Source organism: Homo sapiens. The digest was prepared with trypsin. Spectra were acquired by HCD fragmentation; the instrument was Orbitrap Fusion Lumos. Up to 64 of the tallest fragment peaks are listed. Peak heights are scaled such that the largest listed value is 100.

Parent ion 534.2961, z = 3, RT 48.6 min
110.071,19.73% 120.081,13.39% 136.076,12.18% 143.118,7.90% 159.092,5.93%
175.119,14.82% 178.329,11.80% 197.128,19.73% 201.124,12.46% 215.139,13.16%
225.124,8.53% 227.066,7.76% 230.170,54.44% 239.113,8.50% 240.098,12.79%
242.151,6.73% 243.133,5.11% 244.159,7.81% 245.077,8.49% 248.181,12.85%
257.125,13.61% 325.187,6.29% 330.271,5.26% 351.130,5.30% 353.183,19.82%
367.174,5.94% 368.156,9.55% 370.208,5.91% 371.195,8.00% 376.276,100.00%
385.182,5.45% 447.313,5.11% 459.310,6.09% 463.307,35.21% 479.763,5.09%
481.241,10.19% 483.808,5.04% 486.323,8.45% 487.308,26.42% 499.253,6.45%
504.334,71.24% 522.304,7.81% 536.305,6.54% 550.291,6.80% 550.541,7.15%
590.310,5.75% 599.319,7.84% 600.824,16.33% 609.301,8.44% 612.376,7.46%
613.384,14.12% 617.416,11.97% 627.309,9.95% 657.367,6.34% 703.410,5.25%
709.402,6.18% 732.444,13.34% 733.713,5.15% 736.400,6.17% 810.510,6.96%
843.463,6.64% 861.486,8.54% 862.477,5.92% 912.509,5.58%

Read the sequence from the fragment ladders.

Taking the precursor at m/z 534.2961 with its charge of 3+, we get a neutral mass of 1599.866 Da.

y series | from C-terminus | start H2O + H+ (19.018):
y1 376.276: +357.258 = K(+229.16)
y2 504.334: +128.058 = Q
y3 617.416: +113.082 = L/I
y4 732.444: +115.028 = D
y5 861.486: +129.042 = E
What is left from the last y ion to MH+: 739.39 = an unread stretch

The b-ion series, read from the N-terminus, with a start of 1.007 (one proton):
b2 243.133: +242.126 = maybe E + L/I; order not shown
b3 371.195: +128.062 = Q
b4 499.253: +128.058 = Q
b5 627.309: +128.056 = Q

Across the two ladders, b 627.309 to the complement of y 861.486: 113.09 = L/I

That gives [gap 242.126]QQQLEDLQK[+229.1629]; these steps do not settle the rest. Any L could be I.

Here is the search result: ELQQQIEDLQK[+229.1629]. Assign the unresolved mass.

- EL: calculated 242.127, observed 242.126
Its calculated mass is 1599.867 Da, and the precursor gives 1599.866.

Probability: 99%
Interpreted peaks: 376.276 = y1, 504.334 = y2, 617.416 = y3, 732.444 = y4, 861.486 = y5, 243.133 = b2, 371.195 = b3, 499.253 = b4, 627.309 = b5, 486.323 = y2-H2O, 487.308 = y2-NH3, 244.159 = y2-NH3(2+), 225.124 = b2-H2O, 353.183 = b3-H2O, 481.241 = b4-H2O, 609.301 = b5-H2O, 215.139 = a2, 227.066 = int(ED-H2O), 242.151 = int(LQ), 245.077 = int(ED), 257.125 = int(QQ), 370.208 = int(LQQ), 385.182 = int(QQQ), 230.170 = cleaved tag